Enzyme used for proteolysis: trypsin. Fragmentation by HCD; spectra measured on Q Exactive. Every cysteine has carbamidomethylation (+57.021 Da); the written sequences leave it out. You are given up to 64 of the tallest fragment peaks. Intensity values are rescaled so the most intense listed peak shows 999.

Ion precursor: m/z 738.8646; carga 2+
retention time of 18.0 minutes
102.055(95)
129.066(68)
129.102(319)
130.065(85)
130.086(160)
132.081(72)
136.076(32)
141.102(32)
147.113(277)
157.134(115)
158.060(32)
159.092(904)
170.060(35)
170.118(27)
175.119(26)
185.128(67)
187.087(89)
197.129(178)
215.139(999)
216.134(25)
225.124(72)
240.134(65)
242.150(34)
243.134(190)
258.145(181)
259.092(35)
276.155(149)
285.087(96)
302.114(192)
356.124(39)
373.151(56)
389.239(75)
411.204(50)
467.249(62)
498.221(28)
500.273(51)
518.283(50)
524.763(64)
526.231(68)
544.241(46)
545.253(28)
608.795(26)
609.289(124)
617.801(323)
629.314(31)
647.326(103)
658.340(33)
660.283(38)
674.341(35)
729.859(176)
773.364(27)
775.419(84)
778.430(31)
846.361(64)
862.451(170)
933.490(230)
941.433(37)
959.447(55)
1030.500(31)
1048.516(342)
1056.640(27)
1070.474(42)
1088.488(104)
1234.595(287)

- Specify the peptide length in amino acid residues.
  It has 12 residues.

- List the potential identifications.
  Q(deam)IWDASKEEIEK
Confidence in the match: high

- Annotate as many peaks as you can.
  102.055 a1
129.102 y1-H2O
130.086 y1-NH3
147.113 y1
159.092 immonium W
215.139 a2
216.134 SK internal
225.124 b2-H2O
243.134 b2
258.145 y2-H2O
259.092 EE internal
276.155 y2
302.114 WD internal
373.151 WDA internal
389.239 y3
411.204 b3-H2O
467.249 y8(2+)
500.273 y4-H2O
518.283 y4
524.763 y9(2+)
526.231 b4-H2O
544.241 b4
608.795 y10-H2O(2+)
609.289 y10-NH3(2+)
617.801 y10(2+)
629.314 y5-H2O
647.326 y5
674.341 y11(2+)
729.859 prec-H2O(2+)
775.419 y6
862.451 y7
933.490 y8
941.433 b8-H2O
959.447 b8
1030.500 y9-H2O
1048.516 y9
1070.474 b9-H2O
1088.488 b9
1234.595 y10